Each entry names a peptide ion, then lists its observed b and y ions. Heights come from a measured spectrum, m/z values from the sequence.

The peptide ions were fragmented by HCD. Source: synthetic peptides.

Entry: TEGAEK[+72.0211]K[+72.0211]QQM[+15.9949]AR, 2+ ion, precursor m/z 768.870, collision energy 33
175.119 : 282 (y_1);
231.098 : 495 (b_2);
246.156 : 231 (y_2);
288.119 : 605 (b_3);
359.156 : 201 (b_4);
393.191 : 262 (y_3);
488.199 : 128 (b_5);
521.250 : 482 (y_4);
525.274 : 240 (y_7++);
649.309 : 884 (y_5);
653.825 : 61 (y_10++);
688.315 : 64 (b_6);
849.425 : 1000 (y_6);
1049.541 : 534 (y_7);
1178.583 : 370 (y_8);
1249.620 : 115 (y_9);
1306.642 : 416 (y_10)

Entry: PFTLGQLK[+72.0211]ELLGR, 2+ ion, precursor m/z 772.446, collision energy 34
175.119 : 166 (y_1);
232.140 : 180 (y_2);
245.128 : 498 (b_2);
345.224 : 110 (y_3);
346.176 : 510 (b_3);
458.309 : 125 (y_4);
459.260 : 48 (b_4);
587.351 : 130 (y_5);
644.340 : 39 (b_6);
757.424 : 23 (b_7);
787.467 : 292 (y_6);
900.551 : 276 (y_7);
1028.610 : 191 (y_8);
1085.631 : 1000 (y_9);
1198.715 : 426 (y_10);
1299.763 : 643 (y_11);
1446.832 : 172 (y_12)

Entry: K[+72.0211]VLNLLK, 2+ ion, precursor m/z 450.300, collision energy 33
147.113 : 1000 (y_1);
260.197 : 534 (y_2);
300.192 : 238 (b_2);
373.281 : 130 (y_3);
413.276 : 78 (b_3);
487.324 : 110 (y_4);
527.319 : 176 (b_4);
600.408 : 642 (y_5);
640.403 : 170 (b_5);
699.476 : 297 (y_6)

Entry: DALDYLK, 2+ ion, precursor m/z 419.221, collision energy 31
147.113 : 390 (y_1);
187.071 : 533 (b_2);
260.197 : 260 (y_2);
269.647 : 1 (y_4++);
300.155 : 35 (b_3);
326.189 : 39 (y_5++);
361.708 : 6 (y_6++);
415.182 : 26 (b_4);
423.260 : 297 (y_3);
538.287 : 743 (y_4);
578.246 : 10 (b_5);
651.371 : 1000 (y_5);
691.330 : 7 (b_6);
722.408 : 61 (y_6)

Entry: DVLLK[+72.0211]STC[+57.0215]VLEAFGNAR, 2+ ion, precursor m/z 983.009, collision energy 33
175.119 : 915 (y_1);
215.103 : 698 (b_2);
246.156 : 170 (y_2);
328.187 : 504 (b_3);
417.220 : 176 (y_4);
439.230 : 159 (y_8++);
441.271 : 160 (b_4);
564.289 : 184 (y_5);
568.779 : 740 (y_10++);
635.326 : 1000 (y_6);
764.369 : 124 (y_7);
877.453 : 158 (y_8);
976.521 : 105 (y_9);
1237.599 : 133 (y_11);
1548.798 : 359 (b_13)